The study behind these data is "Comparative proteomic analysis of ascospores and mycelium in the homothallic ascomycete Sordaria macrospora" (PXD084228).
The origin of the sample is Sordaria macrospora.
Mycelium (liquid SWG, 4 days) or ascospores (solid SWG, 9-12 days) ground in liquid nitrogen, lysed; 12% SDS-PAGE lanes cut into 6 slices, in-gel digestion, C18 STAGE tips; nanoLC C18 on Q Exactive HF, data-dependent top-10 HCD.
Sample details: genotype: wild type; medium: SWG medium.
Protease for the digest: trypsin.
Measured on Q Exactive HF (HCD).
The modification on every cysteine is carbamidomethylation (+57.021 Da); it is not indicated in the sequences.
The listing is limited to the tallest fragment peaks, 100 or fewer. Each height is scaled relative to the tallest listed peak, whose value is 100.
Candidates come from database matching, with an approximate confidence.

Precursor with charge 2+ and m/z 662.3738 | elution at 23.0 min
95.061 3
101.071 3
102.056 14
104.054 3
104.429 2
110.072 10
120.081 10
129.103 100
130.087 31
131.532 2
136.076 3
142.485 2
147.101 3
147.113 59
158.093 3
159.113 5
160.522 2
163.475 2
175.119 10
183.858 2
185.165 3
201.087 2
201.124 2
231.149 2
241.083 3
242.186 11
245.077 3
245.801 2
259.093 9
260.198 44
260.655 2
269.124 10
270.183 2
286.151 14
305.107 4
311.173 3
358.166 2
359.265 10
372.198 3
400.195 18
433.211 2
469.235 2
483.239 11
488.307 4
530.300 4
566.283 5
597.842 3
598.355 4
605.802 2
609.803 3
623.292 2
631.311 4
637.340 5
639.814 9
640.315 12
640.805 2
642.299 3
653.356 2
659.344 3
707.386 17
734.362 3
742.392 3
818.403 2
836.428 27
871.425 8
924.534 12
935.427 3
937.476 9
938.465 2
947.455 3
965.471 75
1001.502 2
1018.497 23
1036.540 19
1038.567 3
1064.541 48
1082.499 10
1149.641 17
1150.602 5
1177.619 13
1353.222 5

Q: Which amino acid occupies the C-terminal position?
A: Residue: lysine (K).

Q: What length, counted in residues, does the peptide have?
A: Residue count: 11.

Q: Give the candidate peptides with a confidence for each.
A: ERNPPIEEVIK [0.99]

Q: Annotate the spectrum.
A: 102.056 a1, 129.103 y1-H2O, 130.087 y1-NH3, 147.113 y1, 241.083 int EE-H2O, 242.186 y2-H2O, 259.093 int EE, 260.198 y2, 269.124 b2-NH3, 286.151 b2, 359.265 y3, 372.198 a3, 400.195 b3, 483.239 b8 2+, 488.307 y4, 566.283 int PPIEE, 597.842 y10 2+, 653.356 precursor-H2O 2+, 707.386 b6, 836.428 b7, 924.534 y8, 937.476 a8, 947.455 b8-H2O, 965.471 b8, 1036.540 a9, 1064.541 b9, 1177.619 b10

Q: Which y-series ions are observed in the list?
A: y1, y2, y3, y4, y8 and y10.

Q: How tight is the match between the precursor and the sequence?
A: Since the calculated m/z is 662.3670, the error works out to +10.3 ppm.

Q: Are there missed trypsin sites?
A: Missed cleavages: 1; C-terminal to R2.